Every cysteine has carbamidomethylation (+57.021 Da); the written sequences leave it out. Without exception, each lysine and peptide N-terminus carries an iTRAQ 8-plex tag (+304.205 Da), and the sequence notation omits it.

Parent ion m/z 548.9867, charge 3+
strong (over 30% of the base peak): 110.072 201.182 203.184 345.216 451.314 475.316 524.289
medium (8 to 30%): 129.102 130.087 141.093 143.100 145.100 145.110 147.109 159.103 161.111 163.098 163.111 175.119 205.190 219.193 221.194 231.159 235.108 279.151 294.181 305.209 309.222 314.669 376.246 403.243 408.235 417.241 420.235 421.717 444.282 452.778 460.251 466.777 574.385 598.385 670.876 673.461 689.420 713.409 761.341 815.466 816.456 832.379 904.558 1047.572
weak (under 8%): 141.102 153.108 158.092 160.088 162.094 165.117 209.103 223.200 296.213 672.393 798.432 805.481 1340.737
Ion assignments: y1 = 451.314, y2 = 598.385, y3 = 713.409, b1++ = 231.159, b3 = 689.420, b3++ = 345.216, b5++ = 417.241, b6++ = 466.777, b7 = 1047.572, b7++ = 524.289, b3-NH3 = 672.393, b5-H2O = 815.466, b5-NH3 = 816.456, b5-H2O++ = 408.235, cleaved tag = 305.209
ID: RLDGSVDFK (confidence 0.99)
Chemical formula: C59[13C]14H121N19[15N]2O21
Bond coverage: 6 of 8
From protein: Fibrinogen gamma chain (FGG, P02679)

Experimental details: Species sampled: Homo sapiens. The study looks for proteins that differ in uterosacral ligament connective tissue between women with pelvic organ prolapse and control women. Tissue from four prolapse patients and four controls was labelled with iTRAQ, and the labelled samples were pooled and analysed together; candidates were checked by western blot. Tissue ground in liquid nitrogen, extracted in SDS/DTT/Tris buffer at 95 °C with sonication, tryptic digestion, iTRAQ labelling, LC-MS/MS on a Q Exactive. Conditions of this sample: material: uterosacral ligament connective tissue. Proteins were proteolysed with trypsin. Instrument of acquisition: Q Exactive.